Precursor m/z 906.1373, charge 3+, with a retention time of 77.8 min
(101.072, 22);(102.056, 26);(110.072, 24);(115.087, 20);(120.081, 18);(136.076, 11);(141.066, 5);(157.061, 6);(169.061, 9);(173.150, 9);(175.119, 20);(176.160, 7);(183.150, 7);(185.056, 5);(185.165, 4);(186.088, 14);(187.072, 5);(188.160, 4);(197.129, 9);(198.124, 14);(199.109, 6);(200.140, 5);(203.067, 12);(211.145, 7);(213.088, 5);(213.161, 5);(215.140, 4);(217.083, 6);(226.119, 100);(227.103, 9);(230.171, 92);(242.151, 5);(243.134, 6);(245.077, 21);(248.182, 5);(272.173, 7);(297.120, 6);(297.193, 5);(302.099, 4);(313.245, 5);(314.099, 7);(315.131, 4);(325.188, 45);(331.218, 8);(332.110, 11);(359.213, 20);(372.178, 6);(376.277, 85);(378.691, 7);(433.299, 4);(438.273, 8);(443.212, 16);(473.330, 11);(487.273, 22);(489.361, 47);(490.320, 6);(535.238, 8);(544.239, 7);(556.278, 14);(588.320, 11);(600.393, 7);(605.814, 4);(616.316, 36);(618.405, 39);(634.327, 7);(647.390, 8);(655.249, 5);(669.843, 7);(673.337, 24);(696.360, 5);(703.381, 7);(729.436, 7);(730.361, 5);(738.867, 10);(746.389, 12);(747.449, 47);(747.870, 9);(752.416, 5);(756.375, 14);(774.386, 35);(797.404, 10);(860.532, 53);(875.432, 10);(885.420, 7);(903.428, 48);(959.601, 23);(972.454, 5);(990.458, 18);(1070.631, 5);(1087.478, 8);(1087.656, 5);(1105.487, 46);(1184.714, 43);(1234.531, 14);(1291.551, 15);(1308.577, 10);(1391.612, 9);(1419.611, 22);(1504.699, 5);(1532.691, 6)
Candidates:
- [+229.1629]-EQEGTESDEGQLPQVLEELK[+229.1629] (prob. 99%)
Mass error: +1.6 ppm
From protein: Obscurin (Obscn, A2AAJ9)
Species: Mus musculus
Ions assigned: 226.119: int. PQ, 230.171: tag ion, 376.277: y1+, 860.532: y5+, 903.428: b6+, 747.449: y4+, 489.361: y2+, 1105.487: b8+, 325.188: int. PQV, 1184.714: y8+, 618.405: y3+, 616.316: b3+, 774.386: b5+, 102.056: imm(E), 673.337: b4+, 959.601: y6+, 1419.611: b11+, 487.273: b2+, 101.072: imm(Q), 245.077: int. DE, 359.213: b1+, 990.458: b7+, 1291.551: b10+, 186.088: int. GQ, 756.375: b5-H2O+, 1234.531: b9+, 198.124: int. PQ-CO, 746.389: a5+, 203.067: int. SD, 332.110: int. ESD, 588.320: a3+, 875.432: a6+, 169.061: int. EG-H2O, 1391.612: a11+, 438.273: int. LPQV, 331.218: a1+, 1087.478: b8-H2O+, 600.393: y3-H2O+, 211.145: int. LP, 885.420: b6-H2O+, 314.099: int. ESD-H2O, 183.150: int. LP-CO, 729.436: y4-H2O+, 1532.691: b12+, 217.083: int. ES, 372.178: int. LEE, 297.120: int. QEG-H2O, 243.134: int. LE, 1070.631: y7-NH3+, 185.056: int. SD-H2O, 696.360: int. PQVLEE, 213.161: int. VL, 972.454: b7-H2O+, 1087.656: y7+, 242.151: int. QL, 1504.699: a12+, 187.072: int. EG, 185.165: int. VL-CO, 302.099: int. DEG, 315.131: int. QEG, 215.140: int. LE-CO

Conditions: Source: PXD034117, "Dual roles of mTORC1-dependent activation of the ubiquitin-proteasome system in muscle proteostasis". Sample species: Mus musculus. Experimental condition: material: skeletal muscle. The protein sample was treated with trypsin for digestion. Spectra were acquired on Q Exactive HF.